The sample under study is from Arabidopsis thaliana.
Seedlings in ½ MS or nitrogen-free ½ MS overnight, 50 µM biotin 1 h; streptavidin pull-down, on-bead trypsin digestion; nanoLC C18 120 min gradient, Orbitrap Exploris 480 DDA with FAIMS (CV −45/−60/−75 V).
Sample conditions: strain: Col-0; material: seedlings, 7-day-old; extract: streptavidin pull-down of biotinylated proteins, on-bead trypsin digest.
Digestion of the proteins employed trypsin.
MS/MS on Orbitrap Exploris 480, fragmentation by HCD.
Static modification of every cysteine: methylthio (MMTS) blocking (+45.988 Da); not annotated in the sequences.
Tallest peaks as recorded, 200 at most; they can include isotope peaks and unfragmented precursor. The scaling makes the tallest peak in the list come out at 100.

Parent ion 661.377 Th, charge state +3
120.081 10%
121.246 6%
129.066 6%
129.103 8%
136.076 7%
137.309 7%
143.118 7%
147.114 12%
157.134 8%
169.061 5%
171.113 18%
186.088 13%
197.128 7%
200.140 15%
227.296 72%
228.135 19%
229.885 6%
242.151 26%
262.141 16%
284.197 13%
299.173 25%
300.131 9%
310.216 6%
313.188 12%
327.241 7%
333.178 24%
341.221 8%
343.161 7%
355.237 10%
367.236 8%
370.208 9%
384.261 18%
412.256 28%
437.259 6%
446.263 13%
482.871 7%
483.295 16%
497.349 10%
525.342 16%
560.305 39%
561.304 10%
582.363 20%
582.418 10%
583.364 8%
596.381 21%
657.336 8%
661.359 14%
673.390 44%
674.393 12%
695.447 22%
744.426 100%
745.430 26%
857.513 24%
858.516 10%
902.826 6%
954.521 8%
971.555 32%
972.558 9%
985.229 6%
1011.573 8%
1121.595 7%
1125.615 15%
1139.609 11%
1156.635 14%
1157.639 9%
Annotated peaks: 129.066 (int(AG)) | 129.103 (y1-H2O) | 143.118 (a2) | 147.114 (y1) | 171.113 (b2) | 186.088 (int(GQ)) | 200.140 (int(NL-CO)) | 228.135 (int(NL)) | 242.151 (int(GLA)) | 262.141 (y2) | 284.197 (b3) | 299.173 (int(NLA)) | 300.131 (int(GQN)) | 313.188 (int(AGLA)) | 327.241 (a4) | 333.178 (y3) | 341.221 (int(LNI)) | 355.237 (b4) | 384.261 (a5) | 412.256 (b5) | 446.263 (y4) | 497.349 (a6) | 525.342 (b6) | 560.305 (y5) | 561.304 (y5 M+1) | 596.381 (b7) | 673.390 (y6) | 674.393 (y6 M+1) | 695.447 (b8) | 744.426 (y7) | 745.430 (y7 M+1) | 857.513 (y8) | 858.516 (y8 M+1) | 954.521 (y9-NH3) | 971.555 (y9) | 972.558 (y9 M+1) | 1011.573 (b11) | 1125.615 (b12) | 1139.609 (y11-NH3) | 1156.635 (y11) | 1157.639 (y11 M+1)
Assignment: IGLAGLAVMGQNLALNIADK
Confidence: 0.99
Mods: none | Intensity explained: 74% | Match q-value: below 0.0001